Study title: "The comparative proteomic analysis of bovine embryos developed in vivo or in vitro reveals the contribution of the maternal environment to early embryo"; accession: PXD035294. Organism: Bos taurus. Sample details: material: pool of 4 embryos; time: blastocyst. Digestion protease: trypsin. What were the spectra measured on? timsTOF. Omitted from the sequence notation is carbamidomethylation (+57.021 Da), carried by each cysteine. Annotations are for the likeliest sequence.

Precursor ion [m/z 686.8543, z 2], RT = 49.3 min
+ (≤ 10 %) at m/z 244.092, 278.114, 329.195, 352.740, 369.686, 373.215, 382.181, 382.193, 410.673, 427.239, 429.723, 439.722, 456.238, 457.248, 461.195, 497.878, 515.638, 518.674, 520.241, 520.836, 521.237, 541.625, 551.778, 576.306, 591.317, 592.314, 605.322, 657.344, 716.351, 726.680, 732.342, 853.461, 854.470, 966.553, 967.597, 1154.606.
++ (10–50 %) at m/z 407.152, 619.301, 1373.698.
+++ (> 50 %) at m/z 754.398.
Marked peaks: 373.22 [y3] | 657.34 [y5] | 754.40 [y6] | 853.46 [y7] | 427.24 [y7^2] | 966.55 [y8] | 605.32 [y11^2] | 278.11 [b3] | 407.15 [b4] | 520.24 [b5] | 619.30 [b6] | 716.35 [b7] | 244.09 [internal GGE]
Suggested sequence: YGGELVPHFPTR
Certainty: firm
Other possibilities: n/a
Modifications: none
Calculated mass: 1371.6935 Da
Precursor mass error: +0.4 ppm
Share of listed intensity explained: 55%
Backbone bonds with an ion: 7 of 11
Protein: Filamin B (FLNB, E1BKX7)
Precursor neutral mass: 1371.694 Da
Residues whose order the peaks leave open: H8-F9, P10-R12